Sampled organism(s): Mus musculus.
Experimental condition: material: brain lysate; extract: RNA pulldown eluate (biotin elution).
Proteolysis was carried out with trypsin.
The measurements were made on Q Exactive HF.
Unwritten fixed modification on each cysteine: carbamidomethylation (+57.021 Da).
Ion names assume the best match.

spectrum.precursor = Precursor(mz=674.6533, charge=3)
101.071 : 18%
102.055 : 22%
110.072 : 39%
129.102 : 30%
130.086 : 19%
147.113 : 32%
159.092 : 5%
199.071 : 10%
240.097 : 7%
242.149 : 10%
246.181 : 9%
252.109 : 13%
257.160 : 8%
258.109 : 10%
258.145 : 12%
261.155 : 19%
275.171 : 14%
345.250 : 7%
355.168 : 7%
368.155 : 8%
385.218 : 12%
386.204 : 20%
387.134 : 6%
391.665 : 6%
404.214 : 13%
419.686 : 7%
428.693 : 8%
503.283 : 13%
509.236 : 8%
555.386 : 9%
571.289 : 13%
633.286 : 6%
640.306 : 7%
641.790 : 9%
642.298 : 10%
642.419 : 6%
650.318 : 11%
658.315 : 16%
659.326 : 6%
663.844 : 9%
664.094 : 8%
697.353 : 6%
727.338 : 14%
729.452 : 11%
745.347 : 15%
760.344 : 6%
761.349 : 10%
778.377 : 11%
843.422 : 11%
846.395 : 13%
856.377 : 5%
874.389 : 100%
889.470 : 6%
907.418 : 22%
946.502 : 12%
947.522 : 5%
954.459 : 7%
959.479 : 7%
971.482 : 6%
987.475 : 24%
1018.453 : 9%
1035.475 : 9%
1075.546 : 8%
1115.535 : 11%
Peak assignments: 147.113 y1+ +K; 275.171 y2+ +Q; 404.214 y3+ +E; 503.283 y4+ +V; 650.318 y5+ +M[Oxidation]; 778.377 y6+ +Q; 907.418 y7+ +E; 1035.475 y8+ +Q; 385.218 b3+ +RLD; 571.289 b5+ +GE; 658.315 b6+ +S; 745.347 b7+ +S; 874.389 b8+ +E; 987.475 b9+ +L; 1115.535 b10+ +Q; 760.344 b13++ +EQM[Oxidation]; 129.102 y1-H2O+; 130.086 y1-NH3+; 257.160 y2-H2O+; 258.145 y2-NH3+; 386.204 y3-H2O+; 633.286 y5-NH3+; 761.349 y6-NH3+; 843.422 y7-CH4SO+; 971.482 y8-CH4SO+; 1018.453 y8-NH3+; 509.236 y8-H2O++; 640.306 b6-H2O+; 727.338 b7-H2O+; 856.377 b8-H2O+; 428.693 b8-H2O++; 846.395 a8+; 959.479 a9+; 240.097 internal-QE-H2O; 242.149 internal-LQ; 258.109 internal-QE; 101.071 Q immonium; 102.055 E immonium
Top candidate: RLDGESSELQEQM[Oxidation]VEQK (confidence 99%)
PTMs: oxidation on M13
Elemental formula: C81H136N24O34S
Matched intensity: 70%
Protein: Myosin-14 (Myh14, Q6URW6)
Neutral mass: 2020.938 Da